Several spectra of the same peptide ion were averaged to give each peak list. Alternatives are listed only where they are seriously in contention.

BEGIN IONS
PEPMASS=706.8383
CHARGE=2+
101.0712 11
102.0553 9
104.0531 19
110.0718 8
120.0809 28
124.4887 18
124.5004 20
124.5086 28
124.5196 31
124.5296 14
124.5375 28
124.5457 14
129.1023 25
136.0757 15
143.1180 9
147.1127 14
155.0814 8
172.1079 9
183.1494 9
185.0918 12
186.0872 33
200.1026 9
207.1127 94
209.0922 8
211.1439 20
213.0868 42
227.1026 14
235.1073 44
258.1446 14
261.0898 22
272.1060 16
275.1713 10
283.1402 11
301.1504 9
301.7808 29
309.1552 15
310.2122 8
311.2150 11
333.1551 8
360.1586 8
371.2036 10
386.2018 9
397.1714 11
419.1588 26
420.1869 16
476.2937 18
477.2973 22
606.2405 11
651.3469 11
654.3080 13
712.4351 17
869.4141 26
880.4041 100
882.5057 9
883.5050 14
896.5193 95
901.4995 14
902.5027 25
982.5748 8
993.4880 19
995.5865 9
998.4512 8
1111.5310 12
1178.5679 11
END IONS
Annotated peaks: 147.1127 [y1]; 275.1713 [y2]; 654.3080 [y5]; 880.4041 [y7]; 993.4880 [y8]; 1178.5679 [y10]; 235.1073 [b2]; 420.1869 [b4]; 129.1023 [y1-H2O]; 258.1446 [y2-NH3]; 386.2018 [y3-H2O]; 207.1127 [a2]; 333.1551 [internal FGQ]; 606.2405 [internal PESYE]; 101.0712 [immonium Q]; 102.0553 [immonium E]; 120.0809 [immonium F]; 136.0757 [immonium Y]
Best candidate: SFGQLPESYEQK, probability 0.99
Mods: none
Chemical formula: C63H93N15O22
Theoretical neutral mass: 1411.6620 Da
Bonds covered: 6 of 11
Protein match: ATP-dependent RNA helicase HrpA (hrpA, P43329)

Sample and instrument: Organism(s): Escherichia coli. Fragment ions were generated by HCD.